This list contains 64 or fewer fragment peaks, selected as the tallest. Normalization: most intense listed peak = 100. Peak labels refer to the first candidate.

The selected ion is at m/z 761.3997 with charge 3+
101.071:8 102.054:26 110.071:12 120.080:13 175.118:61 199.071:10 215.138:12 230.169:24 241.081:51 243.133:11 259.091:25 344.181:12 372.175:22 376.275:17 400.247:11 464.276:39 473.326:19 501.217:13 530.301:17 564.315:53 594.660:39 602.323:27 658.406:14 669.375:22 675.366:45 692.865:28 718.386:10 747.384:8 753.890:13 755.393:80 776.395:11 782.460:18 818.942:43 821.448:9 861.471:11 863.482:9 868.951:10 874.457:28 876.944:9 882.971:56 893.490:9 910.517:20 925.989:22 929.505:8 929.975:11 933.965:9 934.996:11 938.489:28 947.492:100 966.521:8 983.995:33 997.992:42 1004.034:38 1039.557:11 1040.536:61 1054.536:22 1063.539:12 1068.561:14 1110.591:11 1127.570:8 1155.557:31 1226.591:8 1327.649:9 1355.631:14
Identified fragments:
* 175.118 = y1+
* 530.301 = y4+
* 400.247 = y6++
* 464.276 = y7++
* 564.315 = y9++
* 692.865 = y11++
* 675.366 = y16+++
* 718.386 = y17+++
* 259.091 = b2+
* 372.175 = b3+
* 501.217 = b4+
* 1155.557 = b9+
* 1226.591 = b10+
* 1355.631 = b11+
* 876.944 = b14++
* 933.965 = b15++
* 997.992 = b16++
* 1054.536 = b17++
* 669.375 = y5-NH3+
* 782.460 = y6-NH3+
* 910.517 = y7-NH3+
* 1039.557 = y8-NH3+
* 1110.591 = y9-NH3+
* 818.942 = y13-NH3++
* 882.971 = y14-NH3++
* 947.492 = y15-NH3++
* 1004.034 = y16-NH3++
* 1068.561 = y17-NH3++
* 241.081 = b2-H2O+
* 102.054 = a1+
* 344.181 = a3+
* 1127.570 = a9+
* 1327.649 = a11+
* 755.393 = prec-H2O+++
* 215.138 = internal-EL-CO
* 243.133 = internal-EL
* 101.071 = Q immonium
Possible identities:
- (+42.01)-SELEQLRQEAEQLRNQIR, probability 99%
Mass error: -0.1 ppm
Backbone bonds with an ion: 13 of 17
From protein: G protein subunit beta 2 (GNB2, A0ABI7W8Z7)
Location: 2-19
Observed mass: 2281.177 Da

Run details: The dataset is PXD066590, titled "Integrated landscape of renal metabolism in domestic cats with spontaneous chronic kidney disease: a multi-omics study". Taxonomy: Felis catus. The sample: material: kidney medulla. Cleaved with trypsin. MS used: Orbitrap Fusion Lumos.